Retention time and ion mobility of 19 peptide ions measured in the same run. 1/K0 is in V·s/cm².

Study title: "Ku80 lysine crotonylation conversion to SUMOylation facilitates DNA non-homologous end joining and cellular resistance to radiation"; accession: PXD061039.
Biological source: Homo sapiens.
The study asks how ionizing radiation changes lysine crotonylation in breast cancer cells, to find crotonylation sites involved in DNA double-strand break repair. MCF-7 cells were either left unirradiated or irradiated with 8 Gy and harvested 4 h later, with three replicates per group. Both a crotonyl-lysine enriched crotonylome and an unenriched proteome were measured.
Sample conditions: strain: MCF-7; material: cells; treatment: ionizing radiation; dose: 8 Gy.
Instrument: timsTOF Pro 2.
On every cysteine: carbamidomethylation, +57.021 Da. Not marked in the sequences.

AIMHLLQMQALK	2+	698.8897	44.2	1.034
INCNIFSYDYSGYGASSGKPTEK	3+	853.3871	40.4	1.091
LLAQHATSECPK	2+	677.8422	5.9	1.017
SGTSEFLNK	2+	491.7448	10.2	0.826
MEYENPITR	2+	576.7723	20.6	0.909
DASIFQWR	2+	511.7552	48.3	0.832
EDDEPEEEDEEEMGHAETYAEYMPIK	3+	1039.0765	53.7	1.055
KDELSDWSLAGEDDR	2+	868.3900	34.7	1.077
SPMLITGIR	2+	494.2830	34.5	0.842
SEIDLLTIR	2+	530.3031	49.5	0.890
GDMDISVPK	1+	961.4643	23.0	1.186
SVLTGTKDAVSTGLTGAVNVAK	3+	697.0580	30.8	0.974
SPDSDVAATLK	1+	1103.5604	15.6	1.183
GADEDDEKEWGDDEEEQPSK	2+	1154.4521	11.3	1.175
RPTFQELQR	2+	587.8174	9.4	0.905
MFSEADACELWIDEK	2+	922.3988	58.1	1.128
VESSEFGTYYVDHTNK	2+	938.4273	22.6	1.148
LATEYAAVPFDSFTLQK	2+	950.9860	66.3	1.166
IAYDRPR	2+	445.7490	3.6	0.818